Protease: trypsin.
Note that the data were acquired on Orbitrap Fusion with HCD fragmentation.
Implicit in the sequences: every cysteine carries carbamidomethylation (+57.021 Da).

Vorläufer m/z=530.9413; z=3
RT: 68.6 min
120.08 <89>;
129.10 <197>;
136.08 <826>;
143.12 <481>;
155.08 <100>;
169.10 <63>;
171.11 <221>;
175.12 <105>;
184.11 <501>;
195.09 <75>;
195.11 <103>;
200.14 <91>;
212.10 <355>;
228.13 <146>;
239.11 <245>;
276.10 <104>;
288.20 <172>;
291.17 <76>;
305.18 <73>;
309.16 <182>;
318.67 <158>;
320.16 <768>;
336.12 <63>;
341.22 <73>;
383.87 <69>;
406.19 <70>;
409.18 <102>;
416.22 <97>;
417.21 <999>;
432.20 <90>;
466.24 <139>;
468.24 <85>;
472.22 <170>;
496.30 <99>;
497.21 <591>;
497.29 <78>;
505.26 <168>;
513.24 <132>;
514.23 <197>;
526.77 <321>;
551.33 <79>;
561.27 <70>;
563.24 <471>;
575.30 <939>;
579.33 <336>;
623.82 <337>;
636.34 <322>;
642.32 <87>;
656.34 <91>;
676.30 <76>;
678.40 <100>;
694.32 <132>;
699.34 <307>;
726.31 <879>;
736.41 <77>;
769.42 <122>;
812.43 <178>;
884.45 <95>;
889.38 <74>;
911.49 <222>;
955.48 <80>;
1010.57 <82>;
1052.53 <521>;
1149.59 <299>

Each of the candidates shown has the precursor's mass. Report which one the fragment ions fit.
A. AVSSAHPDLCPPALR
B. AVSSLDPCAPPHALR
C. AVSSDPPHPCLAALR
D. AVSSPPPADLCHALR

D, sequence AVSSPPPADLCHALR. How many b and y ions does each candidate match? 5 for A, 5 for B, 4 for C and 14 for D.

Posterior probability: 0.99
Peak annotations:
a2: 143.12
b2: 171.11
y1: 175.12
y2: 288.20
y5-NH3^2+: 320.16
y4: 496.30
y9^2+: 526.77
y10^2+: 575.30
y11^2+: 623.82
b7: 636.34
y5: 656.34
y6: 769.42
y7: 884.45
y8: 955.48
y9: 1052.53
y10: 1149.59